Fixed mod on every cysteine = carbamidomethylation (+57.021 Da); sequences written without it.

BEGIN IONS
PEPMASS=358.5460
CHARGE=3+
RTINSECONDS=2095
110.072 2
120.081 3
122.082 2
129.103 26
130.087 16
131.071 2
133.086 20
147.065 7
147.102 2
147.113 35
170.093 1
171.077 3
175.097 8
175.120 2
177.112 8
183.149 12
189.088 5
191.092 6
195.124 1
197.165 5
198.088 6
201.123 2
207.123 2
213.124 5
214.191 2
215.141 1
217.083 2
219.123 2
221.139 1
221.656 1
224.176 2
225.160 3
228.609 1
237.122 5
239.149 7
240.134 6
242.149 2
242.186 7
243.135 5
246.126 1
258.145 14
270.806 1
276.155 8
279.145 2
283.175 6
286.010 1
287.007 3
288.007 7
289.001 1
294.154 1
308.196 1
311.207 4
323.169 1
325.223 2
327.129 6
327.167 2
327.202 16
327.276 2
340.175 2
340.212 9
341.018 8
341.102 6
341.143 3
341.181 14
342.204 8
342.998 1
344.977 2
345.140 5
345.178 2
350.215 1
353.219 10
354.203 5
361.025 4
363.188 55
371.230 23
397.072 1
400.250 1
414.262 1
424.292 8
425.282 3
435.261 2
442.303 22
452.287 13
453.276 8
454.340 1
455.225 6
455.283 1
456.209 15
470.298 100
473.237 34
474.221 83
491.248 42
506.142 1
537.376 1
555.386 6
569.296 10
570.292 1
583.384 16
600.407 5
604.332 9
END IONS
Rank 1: KLEVLQSQ[+0.9840]K
Confidence: very strong
PTMs: deamidation on Q8; Mass error: +3.1 ppm; Backbone bonds with an ion: 7 of 8; Species: Homo sapiens; Observed mass: 1072.616 Da; Order taken from the database: K1-L2
Labelled peaks: 129.103 -> y1-H2O+ | 130.087 -> y1-NH3+ | 147.113 -> y1+ | 177.112 -> b3-H2O++ | 189.088 -> internal-SQ[+0.9840]-CO | 214.191 -> a2+ | 215.141 -> internal-LE-CO | 217.083 -> internal-SQ[+0.9840] | 224.176 -> b2-H2O+ | 225.160 -> b2-NH3+ | 237.122 -> y4-H2O++ | 242.149 -> internal-LQ | 242.186 -> b2+ | 243.135 -> internal-LE | 246.126 -> y4++ | 258.145 -> y2-H2O+ | 276.155 -> y2+ | 294.154 -> y5-NH3++ | 327.129 -> internal-QSQ[+0.9840]-H2O | 342.204 -> internal-LEV | 345.140 -> internal-QSQ[+0.9840] | 345.178 -> y3-H2O+ | 353.219 -> b3-H2O+ | 354.203 -> b3-NH3+ | 363.188 -> y3+ | 371.230 -> b3+ | 442.303 -> a4+ | 452.287 -> b4-H2O+ | 453.276 -> b4-NH3+ | 470.298 -> b4+ | 473.237 -> y4-H2O+ | 474.221 -> y4-NH3+ | 491.248 -> y4+ | 555.386 -> a5+ | 583.384 -> b5+ | 604.332 -> y5+

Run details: Taxonomy: Homo sapiens. The protease used was trypsin. Frag. method: HCD.